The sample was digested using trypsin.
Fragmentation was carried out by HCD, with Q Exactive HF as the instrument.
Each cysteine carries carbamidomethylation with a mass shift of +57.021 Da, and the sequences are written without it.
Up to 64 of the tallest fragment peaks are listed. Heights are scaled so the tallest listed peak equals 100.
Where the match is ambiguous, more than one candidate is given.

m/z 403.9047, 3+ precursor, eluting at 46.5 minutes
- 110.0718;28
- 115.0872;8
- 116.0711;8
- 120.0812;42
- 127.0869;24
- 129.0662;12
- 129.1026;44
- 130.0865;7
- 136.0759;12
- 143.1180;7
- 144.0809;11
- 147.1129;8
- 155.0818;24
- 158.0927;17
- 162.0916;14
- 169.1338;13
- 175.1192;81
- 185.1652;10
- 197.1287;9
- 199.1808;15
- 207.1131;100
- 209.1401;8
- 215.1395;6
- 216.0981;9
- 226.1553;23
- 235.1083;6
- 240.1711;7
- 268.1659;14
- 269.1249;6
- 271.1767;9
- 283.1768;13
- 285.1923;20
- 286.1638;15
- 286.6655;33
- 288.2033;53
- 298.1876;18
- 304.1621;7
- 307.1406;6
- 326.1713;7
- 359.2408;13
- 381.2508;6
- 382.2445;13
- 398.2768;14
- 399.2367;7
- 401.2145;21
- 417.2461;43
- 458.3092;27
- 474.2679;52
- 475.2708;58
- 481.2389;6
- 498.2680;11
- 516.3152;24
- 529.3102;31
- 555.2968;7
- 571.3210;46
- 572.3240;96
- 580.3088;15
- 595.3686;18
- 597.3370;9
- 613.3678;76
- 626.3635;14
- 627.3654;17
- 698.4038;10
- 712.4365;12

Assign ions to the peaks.
y1 +R 175.1192
y2 +L 288.2033
y3 +E 417.2461
y4 +V 516.3152
y5 +P 613.3678
y6 +V 712.4365
b2 +TN 216.0981
b5 +GPK 498.2680
b6 +V 597.3370
y1-NH3 158.0927
y2-NH3 271.1767
y3-H2O 399.2367
b5-NH3 481.2389
b6-NH3 580.3088
internal NGP 269.1249
internal GPK 283.1768
internal PVE 326.1713
internal GPKV 382.2445

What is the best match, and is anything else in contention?
TNGPKVPVELR
Confidence in the match: confident

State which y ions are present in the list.
y1, y2, y3, y4, y5 and y6.

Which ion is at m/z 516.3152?
That's y4 at m/z 516.3152, in other words the last 4 residues (VELR), charge 1+.

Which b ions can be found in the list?
b2, b5 and b6.